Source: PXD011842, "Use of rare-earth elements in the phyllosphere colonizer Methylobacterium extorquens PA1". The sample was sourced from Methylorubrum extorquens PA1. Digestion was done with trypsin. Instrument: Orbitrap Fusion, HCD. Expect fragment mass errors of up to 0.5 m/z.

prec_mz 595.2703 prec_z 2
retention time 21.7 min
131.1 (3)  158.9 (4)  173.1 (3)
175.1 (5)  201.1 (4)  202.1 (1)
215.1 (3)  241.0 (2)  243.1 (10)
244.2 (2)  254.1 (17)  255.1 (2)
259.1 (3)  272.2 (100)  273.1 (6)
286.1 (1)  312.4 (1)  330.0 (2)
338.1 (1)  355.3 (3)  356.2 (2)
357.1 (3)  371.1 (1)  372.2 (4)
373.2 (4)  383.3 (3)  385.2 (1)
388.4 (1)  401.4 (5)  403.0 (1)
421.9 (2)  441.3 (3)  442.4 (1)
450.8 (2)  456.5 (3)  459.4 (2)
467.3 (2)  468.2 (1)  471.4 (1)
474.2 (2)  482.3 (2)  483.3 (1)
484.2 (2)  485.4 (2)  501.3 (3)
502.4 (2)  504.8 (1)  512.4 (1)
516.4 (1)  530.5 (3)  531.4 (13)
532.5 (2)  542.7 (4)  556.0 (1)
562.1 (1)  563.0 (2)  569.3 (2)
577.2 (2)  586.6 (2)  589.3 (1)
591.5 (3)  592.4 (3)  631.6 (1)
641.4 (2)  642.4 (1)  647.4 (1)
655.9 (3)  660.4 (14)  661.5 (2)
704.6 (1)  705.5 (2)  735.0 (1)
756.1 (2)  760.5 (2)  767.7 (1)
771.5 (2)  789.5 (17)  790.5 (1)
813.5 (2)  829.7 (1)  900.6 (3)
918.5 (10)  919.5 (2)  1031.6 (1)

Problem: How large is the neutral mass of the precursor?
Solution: 1188.526 Da = 2 × (m/z − 1.00728).

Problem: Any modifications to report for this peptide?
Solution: Negative.

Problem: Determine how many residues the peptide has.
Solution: Residues: 11.

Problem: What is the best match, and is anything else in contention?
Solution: {"ASLEEEGSDPR": "secure"}

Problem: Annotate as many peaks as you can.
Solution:
272.2	b3+ or y2+
789.5	y7+
660.4	y6+
531.4	y5+
918.5	y8+ or b9+
401.4	b4+
383.3	b4-H2O+
530.5	b5+
131.1	a2+
532.5	y5+ iso1
661.5	y6+ iso1
790.5	y7+ iso1

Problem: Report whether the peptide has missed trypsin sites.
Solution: No missed cleavages.

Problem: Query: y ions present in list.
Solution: y5, y6 and y7.